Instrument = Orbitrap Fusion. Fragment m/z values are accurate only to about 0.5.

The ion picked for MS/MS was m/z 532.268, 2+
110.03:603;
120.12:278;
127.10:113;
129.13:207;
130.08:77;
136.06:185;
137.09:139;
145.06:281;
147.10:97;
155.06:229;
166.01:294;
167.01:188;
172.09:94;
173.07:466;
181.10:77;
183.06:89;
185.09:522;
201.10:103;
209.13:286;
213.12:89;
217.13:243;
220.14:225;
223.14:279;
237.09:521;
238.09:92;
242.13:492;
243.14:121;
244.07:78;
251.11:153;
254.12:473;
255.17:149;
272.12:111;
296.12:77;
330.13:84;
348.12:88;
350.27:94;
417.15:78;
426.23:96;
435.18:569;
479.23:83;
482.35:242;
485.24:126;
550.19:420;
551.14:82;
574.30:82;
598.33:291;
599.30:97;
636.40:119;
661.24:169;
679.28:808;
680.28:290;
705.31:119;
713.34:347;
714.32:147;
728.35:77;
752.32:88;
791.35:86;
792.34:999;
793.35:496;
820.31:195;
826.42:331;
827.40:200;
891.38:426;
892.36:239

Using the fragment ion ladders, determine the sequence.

Precursor (2+) at m/z 532.268: neutral mass 1062.521 Da.

The y ladder begins at 19.018 (water plus a proton) and is read from the C-terminus:
y ion 185.09: +166.07 = an unresolved gap
y ion 348.12: +163.03 = Y
y ion 435.18: +87.06 = S
y ion 550.19: +115.01 = D
y ion 679.28: +129.09 = E
y ion 792.34: +113.06 = L/I
y ion 891.38: +99.04 = V
Interval from the last y ion to the full peptide (MH+): 172.15 = maybe A + T, or D + G; order not shown

b ladder (N-terminus first), start = proton (1.007):
b2 173.07: +172.06 = maybe A + T, or D + G; order not shown
b3 272.12: +99.05 = V

These singly charged ions give only part of the sequence: [172.06]VLEDSY[166.07]. Each L may be isoleucine.

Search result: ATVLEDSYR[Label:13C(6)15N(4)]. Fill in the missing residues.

Gap 172.06 -> AT (172.085)
Gap 166.07 -> R[Label:13C(6)15N(4)] (166.109)
The whole peptide comes to 1062.522 Da, against 1062.521 measured.

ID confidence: 0.99
Assignments: immonium Y (136.06), a2+ (145.06), b2-H2O+ (155.06), b2+ (173.07), y1+ (185.09), b3-H2O+ (254.12), b3+ (272.12), y2-H2O+ (330.13), y2+ (348.12), y3-H2O+ (417.15), y3+ (435.18), y4+ (550.19), y4+ M+1 (551.14), y5-H2O+ (661.24), y5+ (679.28), y5+ M+1 (680.28), y6+ (792.34), y6+ M+1 (793.35), y7+ (891.38), y7+ M+1 (892.36)